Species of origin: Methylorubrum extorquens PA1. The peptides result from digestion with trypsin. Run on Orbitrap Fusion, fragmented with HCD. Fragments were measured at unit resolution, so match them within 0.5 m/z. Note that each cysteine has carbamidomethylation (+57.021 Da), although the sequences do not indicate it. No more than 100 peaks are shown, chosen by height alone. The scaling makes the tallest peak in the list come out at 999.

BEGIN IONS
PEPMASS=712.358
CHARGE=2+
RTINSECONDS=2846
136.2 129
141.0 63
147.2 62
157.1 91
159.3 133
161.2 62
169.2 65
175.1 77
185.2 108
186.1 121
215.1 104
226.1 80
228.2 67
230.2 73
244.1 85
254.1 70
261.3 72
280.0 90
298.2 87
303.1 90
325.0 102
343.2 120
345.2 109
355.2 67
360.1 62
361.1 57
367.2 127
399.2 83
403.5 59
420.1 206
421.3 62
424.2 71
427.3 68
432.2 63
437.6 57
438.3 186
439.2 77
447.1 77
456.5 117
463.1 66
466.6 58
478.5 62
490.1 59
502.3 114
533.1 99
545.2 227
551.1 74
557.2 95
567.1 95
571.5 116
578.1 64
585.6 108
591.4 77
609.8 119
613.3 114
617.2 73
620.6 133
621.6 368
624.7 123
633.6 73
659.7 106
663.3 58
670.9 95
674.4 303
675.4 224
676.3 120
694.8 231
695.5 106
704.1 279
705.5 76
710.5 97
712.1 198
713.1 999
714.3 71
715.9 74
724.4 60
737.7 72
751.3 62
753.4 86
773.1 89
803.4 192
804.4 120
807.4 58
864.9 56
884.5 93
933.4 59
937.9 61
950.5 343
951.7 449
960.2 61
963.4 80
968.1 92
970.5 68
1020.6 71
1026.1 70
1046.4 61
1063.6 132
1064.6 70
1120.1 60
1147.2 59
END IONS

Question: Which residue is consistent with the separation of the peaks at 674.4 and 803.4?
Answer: The separation is 129.0, consistent with glutamate (E) at residue mass 129.0.

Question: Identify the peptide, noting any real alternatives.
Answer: GTTTLFEGDAANVK (99%)

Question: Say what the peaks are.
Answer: y9 at 950.5, y7 at 674.4, y8 at 803.4, b2 at 159.3, y10 at 1063.6, y8 isotope at 804.4, b4-H2O or y3-NH3 at 343.2, y5 at 502.3, y2-H2O at 228.2, b2-H2O at 141.0, y1 at 147.2, y3 at 360.1, b8 at 807.4

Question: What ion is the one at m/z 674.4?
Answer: Identity of m/z 674.4: y7 - the last 7 residues (GDAANVK), charge 1+.

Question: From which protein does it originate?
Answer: Large ribosomal subunit protein bL35 (rpmI, A9W370), residues 46 to 59.